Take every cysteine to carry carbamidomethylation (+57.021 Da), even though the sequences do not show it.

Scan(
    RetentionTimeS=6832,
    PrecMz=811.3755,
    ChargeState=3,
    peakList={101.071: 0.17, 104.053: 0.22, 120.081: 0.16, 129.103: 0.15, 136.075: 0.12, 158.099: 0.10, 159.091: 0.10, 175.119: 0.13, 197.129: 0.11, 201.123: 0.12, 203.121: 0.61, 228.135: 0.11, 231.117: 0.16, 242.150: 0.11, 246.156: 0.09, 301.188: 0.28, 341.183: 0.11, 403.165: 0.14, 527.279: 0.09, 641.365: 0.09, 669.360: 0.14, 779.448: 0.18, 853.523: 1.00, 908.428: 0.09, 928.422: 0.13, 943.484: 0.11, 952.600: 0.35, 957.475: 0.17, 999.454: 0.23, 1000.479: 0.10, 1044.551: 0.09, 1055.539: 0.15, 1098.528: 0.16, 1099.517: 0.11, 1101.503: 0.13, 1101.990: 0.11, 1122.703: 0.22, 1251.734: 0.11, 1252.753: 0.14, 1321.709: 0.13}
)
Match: MVGDLTSEVECIVATEHDAEAR (prob. 90%)
Modifications: only the fixed ones
Share of listed intensity explained: 30%
Cleavages seen: 8 of 21
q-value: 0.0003
Stretches of unproven order: M1-V2, G3-D4, L5-T6, S7-I12, T15-E20
Fragment ions: y1 at 175.119 | y2 at 246.156 | y8 at 928.422 | y9 at 999.454 | y10 at 1098.528 | y16^2+ at 908.428 | y20^2+ at 1101.503 | b2 at 231.117 | b4 at 403.165 | a2 at 203.121 | immonium M at 104.053

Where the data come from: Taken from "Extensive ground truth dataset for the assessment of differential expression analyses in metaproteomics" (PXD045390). Enzyme used for proteolysis: trypsin. Instrument and fragmentation method: Orbitrap Exploris 480, HCD.